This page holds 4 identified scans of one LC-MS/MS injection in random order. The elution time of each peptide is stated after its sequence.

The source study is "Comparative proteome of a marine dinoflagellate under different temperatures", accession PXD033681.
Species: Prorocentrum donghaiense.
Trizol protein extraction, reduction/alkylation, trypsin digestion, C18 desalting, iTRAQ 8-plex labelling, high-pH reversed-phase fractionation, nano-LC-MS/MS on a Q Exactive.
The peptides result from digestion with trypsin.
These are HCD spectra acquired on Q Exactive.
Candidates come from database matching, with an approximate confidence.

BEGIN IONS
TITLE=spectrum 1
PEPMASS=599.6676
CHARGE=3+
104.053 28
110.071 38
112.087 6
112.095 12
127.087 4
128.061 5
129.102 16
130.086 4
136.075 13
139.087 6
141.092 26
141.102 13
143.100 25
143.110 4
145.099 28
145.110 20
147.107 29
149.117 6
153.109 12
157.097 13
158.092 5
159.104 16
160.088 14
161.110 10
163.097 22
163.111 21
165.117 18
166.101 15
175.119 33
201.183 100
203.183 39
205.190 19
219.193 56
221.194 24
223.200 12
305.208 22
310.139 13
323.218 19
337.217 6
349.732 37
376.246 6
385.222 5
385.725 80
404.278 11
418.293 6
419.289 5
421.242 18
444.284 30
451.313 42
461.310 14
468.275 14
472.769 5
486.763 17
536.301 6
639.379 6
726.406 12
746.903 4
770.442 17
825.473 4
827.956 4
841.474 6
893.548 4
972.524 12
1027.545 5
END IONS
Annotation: 104.053 -> immonium M, 112.087 -> immonium R-NH3, 305.208 -> cleaved tag, 310.139 -> internal PPN(+0.98), 385.725 -> b4++, 421.242 -> b5++, 451.313 -> y1+, 461.310 -> b1+, 486.763 -> b6++, 536.301 -> b7++, 639.379 -> y3+, 726.406 -> y4+, 770.442 -> b4+, 825.473 -> y5+, 841.474 -> b5+, 972.524 -> b6+, 1027.545 -> y7+
Leading candidate: (+304.21)-RPPN(+0.98)AMVSGMK(+304.21) (0.98)
Recorded at 15.2 min

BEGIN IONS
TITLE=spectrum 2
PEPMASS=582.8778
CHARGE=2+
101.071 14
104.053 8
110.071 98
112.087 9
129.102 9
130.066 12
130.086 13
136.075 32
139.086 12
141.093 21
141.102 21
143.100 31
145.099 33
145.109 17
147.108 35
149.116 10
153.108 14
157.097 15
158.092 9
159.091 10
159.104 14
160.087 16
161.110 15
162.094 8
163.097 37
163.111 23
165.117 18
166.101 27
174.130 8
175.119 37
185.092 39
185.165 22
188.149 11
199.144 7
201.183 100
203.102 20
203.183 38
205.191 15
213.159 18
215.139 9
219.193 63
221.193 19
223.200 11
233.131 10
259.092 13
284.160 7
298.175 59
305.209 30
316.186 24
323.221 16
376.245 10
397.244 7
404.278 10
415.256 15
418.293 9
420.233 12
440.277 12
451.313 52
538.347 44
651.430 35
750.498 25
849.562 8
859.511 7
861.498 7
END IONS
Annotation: 185.092 -> b2-H2O+, 203.102 -> b2+, 298.175 -> b3-H2O+, 305.209 -> cleaved tag, 316.186 -> b3+, 397.244 -> b4-H2O+, 415.256 -> b4+, 451.313 -> y1+, 538.347 -> y2+, 651.430 -> y3+, 750.498 -> y4+, 849.562 -> y5+
Leading candidate: TTLVVISK(+304.21) (0.99)
Recorded at 28.1 min

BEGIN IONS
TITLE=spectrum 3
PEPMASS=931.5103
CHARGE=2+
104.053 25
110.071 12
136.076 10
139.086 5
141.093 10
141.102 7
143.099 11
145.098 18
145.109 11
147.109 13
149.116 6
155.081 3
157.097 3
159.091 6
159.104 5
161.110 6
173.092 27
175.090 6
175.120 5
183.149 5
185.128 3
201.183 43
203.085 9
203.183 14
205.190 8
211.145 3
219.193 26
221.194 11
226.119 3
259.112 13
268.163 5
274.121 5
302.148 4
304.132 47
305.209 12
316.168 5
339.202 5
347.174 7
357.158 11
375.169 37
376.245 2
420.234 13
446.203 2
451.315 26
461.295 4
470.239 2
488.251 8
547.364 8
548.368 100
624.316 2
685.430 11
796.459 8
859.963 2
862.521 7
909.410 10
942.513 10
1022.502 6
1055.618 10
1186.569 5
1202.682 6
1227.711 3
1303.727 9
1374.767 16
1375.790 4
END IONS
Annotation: 104.053 -> immonium M, 110.071 -> immonium H, 145.098 -> a2+, 155.081 -> b2-H2O+, 173.092 -> b2+, 175.090 -> internal AM-CO, 185.128 -> internal AI, 203.085 -> internal AM, 274.121 -> internal AMA, 304.132 -> b3+, 316.168 -> internal MAI, 347.174 -> a4+, 357.158 -> b4-H2O+, 375.169 -> b4+, 451.315 -> y1+, 470.239 -> b5-H2O+, 488.251 -> b5+, 548.368 -> y2+, 685.430 -> y3+, 796.459 -> y4-NH3+, 1055.618 -> y6+, 1202.682 -> y7+, 1303.727 -> y8+, 1374.767 -> y9+
Leading candidate: TAMAIATFLEQHPK(+304.21) (0.99)
Recorded at 51.6 min

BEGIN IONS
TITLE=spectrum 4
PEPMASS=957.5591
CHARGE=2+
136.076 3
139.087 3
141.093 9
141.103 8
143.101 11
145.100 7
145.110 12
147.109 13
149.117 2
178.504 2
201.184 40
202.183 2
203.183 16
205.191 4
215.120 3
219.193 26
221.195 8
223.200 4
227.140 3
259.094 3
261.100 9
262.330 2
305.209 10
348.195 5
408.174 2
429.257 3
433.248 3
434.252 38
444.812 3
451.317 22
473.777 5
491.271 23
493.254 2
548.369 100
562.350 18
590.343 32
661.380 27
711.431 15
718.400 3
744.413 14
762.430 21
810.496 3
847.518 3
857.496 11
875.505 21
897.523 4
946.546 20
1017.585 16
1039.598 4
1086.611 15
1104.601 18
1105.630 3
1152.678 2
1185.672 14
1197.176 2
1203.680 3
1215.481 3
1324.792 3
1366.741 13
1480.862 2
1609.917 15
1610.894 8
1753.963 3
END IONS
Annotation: 136.076 -> immonium Y, 305.209 -> cleaved tag, 434.252 -> b1+, 451.317 -> y1+, 491.271 -> b2+, 548.369 -> y2+, 562.350 -> a3+, 590.343 -> b3+, 661.380 -> b4+, 711.431 -> y3+, 744.413 -> b5-H2O+, 762.430 -> b5+, 810.496 -> y4+, 847.518 -> a6+, 857.496 -> b6-H2O+, 875.505 -> b6+, 897.523 -> y5+, 946.546 -> b7+, 1017.585 -> b8+, 1039.598 -> y7+, 1086.611 -> b9-H2O+, 1104.601 -> b9+, 1152.678 -> y8+, 1185.672 -> b10-H2O+, 1203.680 -> b10+, 1324.792 -> y10+, 1366.741 -> b11+, 1480.862 -> y12+
Leading candidate: (+304.21)-EGVATLAASVYPK(+304.21) (0.99)
Recorded at 45.8 min